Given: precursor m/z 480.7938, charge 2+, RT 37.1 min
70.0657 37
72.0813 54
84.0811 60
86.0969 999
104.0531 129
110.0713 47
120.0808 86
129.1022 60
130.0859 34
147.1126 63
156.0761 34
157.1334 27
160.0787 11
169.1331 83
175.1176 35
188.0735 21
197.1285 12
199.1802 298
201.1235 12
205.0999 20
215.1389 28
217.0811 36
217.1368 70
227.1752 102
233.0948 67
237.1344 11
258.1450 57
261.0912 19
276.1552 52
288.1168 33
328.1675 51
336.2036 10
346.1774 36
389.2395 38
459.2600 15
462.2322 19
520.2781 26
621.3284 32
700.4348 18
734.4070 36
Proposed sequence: LLLTMIEK
Reliability: firm
Molecular formula: C44H81N9O12S
Precursor error: +0.5 ppm
Backbone bonds with an ion: 6 of 7
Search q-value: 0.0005
Measured neutral mass: 959.573 Da
Residues the ladder does not order: none
Peak identities:
mz,ion
84.0811,imm K-NH3
86.0969,imm L/I
104.0531,imm M
129.1022,y1-H2O
130.0859,y1-NH3
147.1126,y1
197.1285,internal-LT-H2O
199.1802,a2
205.0999,internal-TM-CO
215.1389,internal-LT
227.1752,b2
233.0948,internal-TM
258.1450,y2-H2O
276.1552,y2
328.1675,internal-LTM-H2O
346.1774,internal-LTM
389.2395,y3
459.2600,internal-LLTM
520.2781,y4
621.3284,y5
734.4070,y6

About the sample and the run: Digestion was done with trypsin. Tandem mass spectra were obtained on Q Exactive.